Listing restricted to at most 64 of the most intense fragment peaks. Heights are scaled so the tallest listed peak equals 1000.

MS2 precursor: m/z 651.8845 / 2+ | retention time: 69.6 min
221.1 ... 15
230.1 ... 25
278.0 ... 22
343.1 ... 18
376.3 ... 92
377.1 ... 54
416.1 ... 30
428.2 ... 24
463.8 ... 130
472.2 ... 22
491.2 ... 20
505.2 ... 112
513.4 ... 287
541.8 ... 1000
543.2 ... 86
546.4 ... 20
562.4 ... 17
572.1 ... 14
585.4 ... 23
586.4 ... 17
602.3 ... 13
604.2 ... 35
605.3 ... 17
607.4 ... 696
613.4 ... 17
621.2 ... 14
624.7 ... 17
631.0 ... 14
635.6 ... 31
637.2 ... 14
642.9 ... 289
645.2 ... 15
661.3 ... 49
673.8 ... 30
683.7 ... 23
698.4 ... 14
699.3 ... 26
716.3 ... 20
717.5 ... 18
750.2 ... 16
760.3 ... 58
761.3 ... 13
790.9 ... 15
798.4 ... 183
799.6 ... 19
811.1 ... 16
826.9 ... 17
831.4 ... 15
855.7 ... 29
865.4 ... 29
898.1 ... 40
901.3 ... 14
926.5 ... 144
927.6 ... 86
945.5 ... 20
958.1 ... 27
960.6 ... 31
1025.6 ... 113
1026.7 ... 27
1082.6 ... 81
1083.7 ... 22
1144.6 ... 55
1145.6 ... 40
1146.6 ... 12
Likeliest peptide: (tmt)-ITVVGVGAVGMA
Reliability: confident, 99%
Close rivals: none
Modifications: a TMT 6/10/11-plex tag on the N-terminus
Elemental formula: C55[13C]4H104N13[15N]O16S
Calculated monoisotopic mass: 1301.7580 Da
Cleavages seen: 9 of 11
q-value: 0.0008
Observed mass: 1301.754 Da
Residues the ladder does not order: T2-V3, M11-A12
What each peak is: 278.0 (y3); 416.1 (a2); 505.2 (y6); 543.2 (b3); 604.2 (y7); 605.3 (y7 isotope); 642.9 (p-H2O 2+); 661.3 (y8); 699.3 (b5); 760.3 (y9); 761.3 (y9 isotope); 798.4 (b6); 799.6 (b6 isotope); 855.7 (b7); 926.5 (b8); 927.6 (b8 isotope); 960.6 (y11); 1025.6 (b9); 1026.7 (b9 isotope); 1082.6 (b10); 1083.7 (b10 isotope)

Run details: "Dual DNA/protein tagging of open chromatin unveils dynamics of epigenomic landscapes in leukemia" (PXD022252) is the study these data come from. Organism(s): Homo sapiens. Sample conditions: material: nuclear lysate; extract: streptavidin enrichment of biotin-tagged chromatin proteins. Enzyme: trypsin. Measured on LTQ Orbitrap (CID). Fragment tolerance: 0.5 m/z.